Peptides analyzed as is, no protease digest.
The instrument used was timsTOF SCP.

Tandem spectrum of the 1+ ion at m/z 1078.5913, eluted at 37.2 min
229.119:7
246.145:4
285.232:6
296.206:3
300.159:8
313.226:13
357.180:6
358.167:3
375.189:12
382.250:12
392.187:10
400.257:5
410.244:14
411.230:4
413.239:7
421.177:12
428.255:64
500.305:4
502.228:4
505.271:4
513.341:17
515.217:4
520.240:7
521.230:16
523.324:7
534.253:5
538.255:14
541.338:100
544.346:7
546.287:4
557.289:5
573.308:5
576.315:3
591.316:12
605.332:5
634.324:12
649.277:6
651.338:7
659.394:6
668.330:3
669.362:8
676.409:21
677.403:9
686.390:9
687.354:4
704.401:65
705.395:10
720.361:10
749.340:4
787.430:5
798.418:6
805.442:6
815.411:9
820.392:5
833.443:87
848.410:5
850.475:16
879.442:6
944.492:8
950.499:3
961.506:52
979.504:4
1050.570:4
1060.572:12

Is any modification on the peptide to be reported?
Negative.

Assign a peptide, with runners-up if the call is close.
KAIDIYEQV
Certainty: 0.99

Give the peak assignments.
ID internal at 229.119; y2 at 246.145; a3 at 285.232; AID internal at 300.159; b3 at 313.226; y3-18 at 357.180; y3 at 375.189; DIY internal at 392.187; a4 at 400.257; b4-18 at 410.244; b4-17 at 411.230; AIDI internal at 413.239; YEQ internal at 421.177; b4 at 428.255; IDIY internal at 505.271; a5 at 513.341; y4-18 at 520.240; y4-17 at 521.230; b5-18 at 523.324; IYEQ internal at 534.253; y4 at 538.255; b5 at 541.338; y5 at 651.338; a6 at 676.409; a6 isotope at 677.403; b6-18 at 686.390; b6 at 704.401; b6 isotope at 705.395; y6-17 at 749.340; a7 at 805.442; b7 at 833.443; y7 at 879.442; b8-17 at 944.492; y8 at 950.499; b8 at 961.506; prec-18 at 1060.572

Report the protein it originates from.
Alpha-soluble NSF attachment protein (NAPA, P54920), residues 180 to 188.

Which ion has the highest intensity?
m/z: 541.338 | Ion: b5 | Description: the first 5 residues (KAIDI), charge 1+

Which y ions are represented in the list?
y2, y3, y4, y5, y7 and y8.

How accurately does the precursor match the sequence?
The mass error is +12.4 ppm, as the calculated m/z is 1078.5779.